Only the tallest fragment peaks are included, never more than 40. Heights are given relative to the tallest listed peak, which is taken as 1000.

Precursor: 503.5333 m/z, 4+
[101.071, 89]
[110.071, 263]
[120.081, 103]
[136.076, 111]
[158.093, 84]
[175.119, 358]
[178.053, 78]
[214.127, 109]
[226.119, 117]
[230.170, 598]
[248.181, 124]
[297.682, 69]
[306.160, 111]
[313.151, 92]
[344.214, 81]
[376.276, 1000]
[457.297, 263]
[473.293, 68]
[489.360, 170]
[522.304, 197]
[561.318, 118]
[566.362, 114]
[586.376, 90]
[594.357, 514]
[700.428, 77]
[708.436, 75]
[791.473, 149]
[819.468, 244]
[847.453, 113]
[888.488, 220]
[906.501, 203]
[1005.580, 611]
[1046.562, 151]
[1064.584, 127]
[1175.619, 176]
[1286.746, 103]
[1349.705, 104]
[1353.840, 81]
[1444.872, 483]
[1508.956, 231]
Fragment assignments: 101.071 (immonium Q), 110.071 (immonium H), 226.119 (internal PQ), 230.170 (intact tag), 297.682 (b3^2+), 313.151 (internal PQS), 344.214 (b1), 376.276 (y1), 457.297 (b2), 489.360 (y2), 566.362 (a3), 586.376 (y3-17), 594.357 (b3), 791.473 (a5), 819.468 (b5), 888.488 (b6-18), 906.501 (b6), 1175.619 (b8-18)
Sequence: [TMT6plex]-NLHPQSWTQSNIK[TMT6plex] (prob. 99%)
Elemental formula: C84[13C]8H145N23[15N]2O25
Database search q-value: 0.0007
Source protein: Leucine--tRNA ligase, mitochondrial (LARS2, Q15031)
Organism: Homo sapiens
Residues the ladder does not order: P4-Q5, W7-N11

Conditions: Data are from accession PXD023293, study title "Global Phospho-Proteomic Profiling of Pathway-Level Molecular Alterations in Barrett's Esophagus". Derived from Homo sapiens. Recorded for this sample: material: esophageal biopsy; multiplexed: Barrett's esophagus, paired adjacent normal and non-Barrett's control biopsies. Proteins were proteolysed with trypsin. Source instrument: Q Exactive HF-X. Fragment m/z values are singly charged equivalents where a charge could be assigned, and as recorded otherwise.